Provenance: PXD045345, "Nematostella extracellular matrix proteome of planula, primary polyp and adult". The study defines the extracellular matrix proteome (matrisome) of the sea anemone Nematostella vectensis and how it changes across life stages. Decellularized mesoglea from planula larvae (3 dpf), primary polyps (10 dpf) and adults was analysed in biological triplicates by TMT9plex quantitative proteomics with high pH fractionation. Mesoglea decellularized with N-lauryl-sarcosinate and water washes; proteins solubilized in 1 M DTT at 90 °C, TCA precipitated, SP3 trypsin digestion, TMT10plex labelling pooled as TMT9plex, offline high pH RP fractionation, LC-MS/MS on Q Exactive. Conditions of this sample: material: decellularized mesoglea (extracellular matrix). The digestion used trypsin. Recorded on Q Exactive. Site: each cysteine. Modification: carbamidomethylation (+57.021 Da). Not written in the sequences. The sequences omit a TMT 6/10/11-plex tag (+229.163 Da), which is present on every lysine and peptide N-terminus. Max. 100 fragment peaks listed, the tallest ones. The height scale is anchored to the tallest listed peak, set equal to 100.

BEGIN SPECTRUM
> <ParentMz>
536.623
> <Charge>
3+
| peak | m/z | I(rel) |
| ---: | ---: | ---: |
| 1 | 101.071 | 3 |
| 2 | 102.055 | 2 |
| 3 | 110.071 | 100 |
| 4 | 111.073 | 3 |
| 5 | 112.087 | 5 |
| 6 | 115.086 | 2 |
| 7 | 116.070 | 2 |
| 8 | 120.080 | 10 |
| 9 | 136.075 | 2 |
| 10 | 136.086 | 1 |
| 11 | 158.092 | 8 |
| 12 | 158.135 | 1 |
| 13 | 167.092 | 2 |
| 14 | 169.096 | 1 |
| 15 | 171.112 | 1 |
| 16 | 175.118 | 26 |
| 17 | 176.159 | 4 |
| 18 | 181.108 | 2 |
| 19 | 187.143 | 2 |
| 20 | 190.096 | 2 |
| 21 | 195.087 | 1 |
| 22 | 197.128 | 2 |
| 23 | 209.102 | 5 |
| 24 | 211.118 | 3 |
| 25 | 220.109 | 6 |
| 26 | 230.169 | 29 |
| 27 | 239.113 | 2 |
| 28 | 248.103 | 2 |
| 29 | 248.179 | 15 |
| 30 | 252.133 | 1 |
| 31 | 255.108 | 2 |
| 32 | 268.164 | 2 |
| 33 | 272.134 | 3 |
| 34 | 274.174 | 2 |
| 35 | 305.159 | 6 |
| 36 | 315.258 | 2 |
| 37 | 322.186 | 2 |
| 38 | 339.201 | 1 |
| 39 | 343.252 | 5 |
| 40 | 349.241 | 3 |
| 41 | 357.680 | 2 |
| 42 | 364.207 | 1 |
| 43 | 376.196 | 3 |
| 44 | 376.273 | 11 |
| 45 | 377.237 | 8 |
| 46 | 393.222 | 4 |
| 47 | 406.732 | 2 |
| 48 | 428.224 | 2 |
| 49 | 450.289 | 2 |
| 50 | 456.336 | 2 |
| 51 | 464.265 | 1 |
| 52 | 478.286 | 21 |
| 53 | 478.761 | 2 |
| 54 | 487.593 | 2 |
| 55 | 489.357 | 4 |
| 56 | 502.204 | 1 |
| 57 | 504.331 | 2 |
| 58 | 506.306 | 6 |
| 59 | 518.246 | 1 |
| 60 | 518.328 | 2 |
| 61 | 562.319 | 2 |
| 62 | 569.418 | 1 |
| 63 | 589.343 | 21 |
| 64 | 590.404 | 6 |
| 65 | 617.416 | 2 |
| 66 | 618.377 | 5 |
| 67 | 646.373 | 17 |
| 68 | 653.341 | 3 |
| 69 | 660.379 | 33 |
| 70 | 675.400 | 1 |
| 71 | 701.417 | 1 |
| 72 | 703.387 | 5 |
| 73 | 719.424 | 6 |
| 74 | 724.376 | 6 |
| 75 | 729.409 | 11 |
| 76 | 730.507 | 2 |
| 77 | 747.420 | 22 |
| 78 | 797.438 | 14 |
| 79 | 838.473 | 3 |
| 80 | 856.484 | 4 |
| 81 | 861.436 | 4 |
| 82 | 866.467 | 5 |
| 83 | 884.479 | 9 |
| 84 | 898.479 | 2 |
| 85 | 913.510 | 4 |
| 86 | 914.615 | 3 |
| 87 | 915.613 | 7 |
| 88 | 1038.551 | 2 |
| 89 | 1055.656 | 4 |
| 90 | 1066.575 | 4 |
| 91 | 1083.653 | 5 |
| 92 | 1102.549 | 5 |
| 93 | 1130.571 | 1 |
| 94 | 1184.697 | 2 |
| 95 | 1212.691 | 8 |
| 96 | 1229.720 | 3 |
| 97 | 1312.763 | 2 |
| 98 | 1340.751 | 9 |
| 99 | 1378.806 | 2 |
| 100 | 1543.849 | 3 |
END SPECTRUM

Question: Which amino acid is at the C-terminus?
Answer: Arginine (R)

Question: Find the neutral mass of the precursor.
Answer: From (m/z − 1.00728) × 3 we get 1606.847 Da.

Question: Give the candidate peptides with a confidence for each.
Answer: FTPATHAM(ox)LAFR
Confidence: 0.99

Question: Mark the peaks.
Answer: 110.071 H immonium | 111.073 H immonium iso1 | 112.087 R-NH3 immonium | 120.080 F immonium | 158.092 y1-NH3 | 169.096 internal PA | 175.118 y1 | 181.108 internal HA-CO | 209.102 internal HA | 211.118 internal TH-CO | 230.169 cleaved tag | 239.113 internal TH | 305.159 y2-NH3 | 322.186 y2 | 349.241 a1 | 376.196 y3-NH3 | 377.237 b1 | 393.222 y3 | 450.289 a2 | 478.286 b2 | 506.306 y4 | 589.343 y5-CH4SO | 618.377 a4 | 646.373 b4 | 653.341 y5 | 660.379 y6-CH4SO | 719.424 a5 | 724.376 y6 | 729.409 b5-H2O | 747.420 b5 | 797.438 y7-CH4SO | 856.484 a6 | 861.436 y7 | 866.467 b6-H2O | 884.479 b6 | 898.479 y8-CH4SO | 1038.551 b8-CH4SO | 1066.575 y10-CH4SO | 1102.549 b8 | 1130.571 y10

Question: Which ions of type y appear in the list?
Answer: y1, y2, y3, y4, y5, y6, y7 and y10.

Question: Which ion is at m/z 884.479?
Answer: m/z 884.479 represents b6, namely the first 6 residues (FTPATH), charge 1+.

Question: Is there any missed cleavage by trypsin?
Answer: None present.

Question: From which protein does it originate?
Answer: Alanine--glyoxylate aminotransferase (NEMVEDRAFT_v1g170730, A7SHM7), residues 290 to 301.